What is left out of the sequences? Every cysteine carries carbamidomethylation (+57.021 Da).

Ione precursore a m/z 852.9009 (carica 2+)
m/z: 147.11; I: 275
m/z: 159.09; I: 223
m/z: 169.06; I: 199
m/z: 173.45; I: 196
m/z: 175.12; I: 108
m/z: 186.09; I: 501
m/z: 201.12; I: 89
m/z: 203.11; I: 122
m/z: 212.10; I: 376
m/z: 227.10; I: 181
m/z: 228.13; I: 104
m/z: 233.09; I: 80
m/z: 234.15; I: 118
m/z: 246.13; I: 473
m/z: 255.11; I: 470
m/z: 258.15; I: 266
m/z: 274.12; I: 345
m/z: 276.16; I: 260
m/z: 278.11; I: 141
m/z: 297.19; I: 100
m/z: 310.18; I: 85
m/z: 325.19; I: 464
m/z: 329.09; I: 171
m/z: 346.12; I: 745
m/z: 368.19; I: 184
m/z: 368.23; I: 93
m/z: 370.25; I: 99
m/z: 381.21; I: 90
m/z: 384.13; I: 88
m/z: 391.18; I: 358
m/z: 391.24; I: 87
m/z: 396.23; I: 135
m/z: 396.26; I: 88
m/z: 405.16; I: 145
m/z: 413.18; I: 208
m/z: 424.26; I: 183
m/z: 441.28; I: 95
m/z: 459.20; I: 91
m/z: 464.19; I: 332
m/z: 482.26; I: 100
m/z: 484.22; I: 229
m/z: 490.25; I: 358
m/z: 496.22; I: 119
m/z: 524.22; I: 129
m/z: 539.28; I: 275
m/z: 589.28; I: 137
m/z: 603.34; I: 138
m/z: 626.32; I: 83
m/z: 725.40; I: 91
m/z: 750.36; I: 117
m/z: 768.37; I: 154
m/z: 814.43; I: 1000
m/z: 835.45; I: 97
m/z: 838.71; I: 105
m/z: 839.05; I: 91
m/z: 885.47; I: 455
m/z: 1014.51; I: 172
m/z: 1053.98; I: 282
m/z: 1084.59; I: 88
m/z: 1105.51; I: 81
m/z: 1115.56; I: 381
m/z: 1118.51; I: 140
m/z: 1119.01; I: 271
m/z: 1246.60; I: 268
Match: GQCLMTEAPNIVDEK
Confidence: confident
Next best: n/a
Calculated mass: 1703.7859 Da
Precursor error: +0.8 ppm
Backbone bonds with an ion: 12 of 14
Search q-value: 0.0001
Protein: Aspartate--tRNA ligase (aspS, D5RAA0)
Taxon: Fusobacterium nucleatum
Order taken from the database: G1-Q2, P9-N10
Annotation:
m/z: 147.11; I: 275; ion: y1
m/z: 159.09; I: 223; ion: none
m/z: 169.06; I: 199; ion: b2-NH3
m/z: 173.45; I: 196; ion: none
m/z: 175.12; I: 108; ion: none
m/z: 186.09; I: 501; ion: b2
m/z: 201.12; I: 89; ion: none
m/z: 203.11; I: 122; ion: none
m/z: 212.10; I: 376; ion: int. PN
m/z: 227.10; I: 181; ion: none
m/z: 228.13; I: 104; ion: int. NI
m/z: 233.09; I: 80; ion: int. MT
m/z: 234.15; I: 118; ion: none
m/z: 246.13; I: 473; ion: int. CL-CO
m/z: 255.11; I: 470; ion: none
m/z: 258.15; I: 266; ion: y2-H2O
m/z: 274.12; I: 345; ion: int. CL
m/z: 276.16; I: 260; ion: y2
m/z: 278.11; I: 141; ion: none
m/z: 297.19; I: 100; ion: none
m/z: 310.18; I: 85; ion: none
m/z: 325.19; I: 464; ion: int. PNI
m/z: 329.09; I: 171; ion: b3-NH3
m/z: 346.12; I: 745; ion: b3
m/z: 368.19; I: 184; ion: none
m/z: 368.23; I: 93; ion: none
m/z: 370.25; I: 99; ion: none
m/z: 381.21; I: 90; ion: none
m/z: 384.13; I: 88; ion: none
m/z: 391.18; I: 358; ion: y3
m/z: 391.24; I: 87; ion: none
m/z: 396.23; I: 135; ion: int. APNI
m/z: 396.26; I: 88; ion: none
m/z: 405.16; I: 145; ion: int. CLM
m/z: 413.18; I: 208; ion: none
m/z: 424.26; I: 183; ion: int. PNIV
m/z: 441.28; I: 95; ion: none
m/z: 459.20; I: 91; ion: b4
m/z: 464.19; I: 332; ion: none
m/z: 482.26; I: 100; ion: none
m/z: 484.22; I: 229; ion: none
m/z: 490.25; I: 358; ion: y4
m/z: 496.22; I: 119; ion: none
m/z: 524.22; I: 129; ion: none
m/z: 539.28; I: 275; ion: int. PNIVD
m/z: 589.28; I: 137; ion: none
m/z: 603.34; I: 138; ion: y5
m/z: 626.32; I: 83; ion: none
m/z: 725.40; I: 91; ion: none
m/z: 750.36; I: 117; ion: none
m/z: 768.37; I: 154; ion: none
m/z: 814.43; I: 1000; ion: y7
m/z: 835.45; I: 97; ion: none
m/z: 838.71; I: 105; ion: none
m/z: 839.05; I: 91; ion: none
m/z: 885.47; I: 455; ion: y8
m/z: 1014.51; I: 172; ion: y9
m/z: 1053.98; I: 282; ion: none
m/z: 1084.59; I: 88; ion: none
m/z: 1105.51; I: 81; ion: none
m/z: 1115.56; I: 381; ion: y10
m/z: 1118.51; I: 140; ion: none
m/z: 1119.01; I: 271; ion: none
m/z: 1246.60; I: 268; ion: y11

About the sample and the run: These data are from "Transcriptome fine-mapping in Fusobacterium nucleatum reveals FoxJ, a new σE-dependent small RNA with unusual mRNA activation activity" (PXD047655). The biological source of the sample is Fusobacterium nucleatum subsp. nucleatum ATCC 23726. Experimental condition: strain: ATCC 23726; material: cells; genome: NZ_CP028109.1. Proteins were cut into peptides with trypsin. Note that the data were acquired on Orbitrap Fusion with HCD fragmentation.